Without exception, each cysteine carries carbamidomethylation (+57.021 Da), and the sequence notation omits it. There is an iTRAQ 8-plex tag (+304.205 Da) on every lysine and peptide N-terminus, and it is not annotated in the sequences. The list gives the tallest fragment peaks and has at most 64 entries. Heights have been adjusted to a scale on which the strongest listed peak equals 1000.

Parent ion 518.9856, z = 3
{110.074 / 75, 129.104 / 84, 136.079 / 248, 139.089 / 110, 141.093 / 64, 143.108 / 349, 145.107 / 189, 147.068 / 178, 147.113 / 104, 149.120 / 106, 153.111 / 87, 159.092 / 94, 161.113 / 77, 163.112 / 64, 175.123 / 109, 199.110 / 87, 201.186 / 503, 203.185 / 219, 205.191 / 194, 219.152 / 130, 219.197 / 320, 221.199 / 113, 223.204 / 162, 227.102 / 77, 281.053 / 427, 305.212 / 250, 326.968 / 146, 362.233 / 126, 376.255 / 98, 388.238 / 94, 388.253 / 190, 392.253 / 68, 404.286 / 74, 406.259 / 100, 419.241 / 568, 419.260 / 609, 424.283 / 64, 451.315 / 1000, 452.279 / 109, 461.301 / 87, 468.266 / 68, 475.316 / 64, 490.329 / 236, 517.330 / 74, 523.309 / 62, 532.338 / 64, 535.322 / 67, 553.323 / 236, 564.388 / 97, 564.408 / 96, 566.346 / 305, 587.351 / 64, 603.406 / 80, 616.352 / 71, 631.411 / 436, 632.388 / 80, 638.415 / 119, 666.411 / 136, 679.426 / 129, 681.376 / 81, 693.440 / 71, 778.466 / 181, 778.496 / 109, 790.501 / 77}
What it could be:
1. TFLVPEIK (0.90)
Mods: only the fixed ones | Formula: C60[13C]14H123N15[15N]2O18 | Error: -18.8 ppm | Intensity explained: 23% | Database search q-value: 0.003 | Species: Felis catus | Measured neutral mass: 1553.935 Da
What each peak is:
m/z 451.315: y1
m/z 566.346: y7-18^2+
m/z 305.212: whole tag
m/z 553.323: b2
m/z 666.411: b3
m/z 638.415: a3
m/z 406.259: b1
m/z 564.408: y2
m/z 790.501: y4
m/z 693.440: y3
m/z 535.322: b2-18

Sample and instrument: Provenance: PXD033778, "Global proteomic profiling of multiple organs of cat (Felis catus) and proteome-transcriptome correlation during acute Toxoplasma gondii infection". The biological material was derived from Felis catus. Experimental condition: time: 7 days post-infection. The protease here was trypsin. Which instrument? TripleTOF 5600.